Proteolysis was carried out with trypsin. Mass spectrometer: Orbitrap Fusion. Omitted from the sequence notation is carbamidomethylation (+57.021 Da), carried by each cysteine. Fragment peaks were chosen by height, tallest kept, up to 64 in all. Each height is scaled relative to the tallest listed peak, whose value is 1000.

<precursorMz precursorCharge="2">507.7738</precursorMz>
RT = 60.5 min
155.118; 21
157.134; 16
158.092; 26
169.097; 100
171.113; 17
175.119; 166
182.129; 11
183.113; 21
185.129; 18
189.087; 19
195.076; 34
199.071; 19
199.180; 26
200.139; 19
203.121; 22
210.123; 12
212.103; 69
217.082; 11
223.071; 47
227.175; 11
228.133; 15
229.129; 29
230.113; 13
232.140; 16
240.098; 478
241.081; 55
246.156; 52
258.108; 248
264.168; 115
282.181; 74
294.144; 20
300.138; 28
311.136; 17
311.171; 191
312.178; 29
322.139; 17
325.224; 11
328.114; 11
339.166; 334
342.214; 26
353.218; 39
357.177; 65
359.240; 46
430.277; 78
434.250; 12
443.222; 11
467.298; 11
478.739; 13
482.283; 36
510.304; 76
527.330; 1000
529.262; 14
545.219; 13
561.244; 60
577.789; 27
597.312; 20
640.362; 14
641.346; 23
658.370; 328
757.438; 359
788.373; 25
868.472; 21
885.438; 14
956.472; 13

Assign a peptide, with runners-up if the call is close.
EQVMPAIAR
Assignment confidence: 99%
Not ruled out: nothing close

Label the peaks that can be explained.
157.134 (int(AI-CO)), 158.092 (y1-NH3), 169.097 (int(PA)), 175.119 (y1), 185.129 (int(AI)), 200.139 (int(QV-CO)), 228.133 (int(QV)), 229.129 (y2-NH3), 230.113 (a2), 240.098 (b2-H2O), 241.081 (b2-NH3), 246.156 (y2), 258.108 (b2), 264.168 (y5++), 282.181 (int(PAI)), 300.138 (int(MPA)), 339.166 (b3-H2O), 342.214 (y3-NH3), 353.218 (int(PAIA)), 357.177 (b3), 359.240 (y3), 430.277 (y4), 510.304 (y5-NH3), 527.330 (y5), 641.346 (y6-NH3), 658.370 (y6), 757.438 (y7), 868.472 (y8-NH3)

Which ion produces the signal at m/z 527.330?
The signal at m/z 527.330 corresponds to y5, namely the last 5 residues (PAIAR), charge 1+.

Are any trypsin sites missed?
No.

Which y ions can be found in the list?
y1, y2, y3, y4, y5, y6 and y7.

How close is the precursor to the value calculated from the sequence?
The theoretical value, m/z 507.7737, yields a relative error of +0.2 ppm.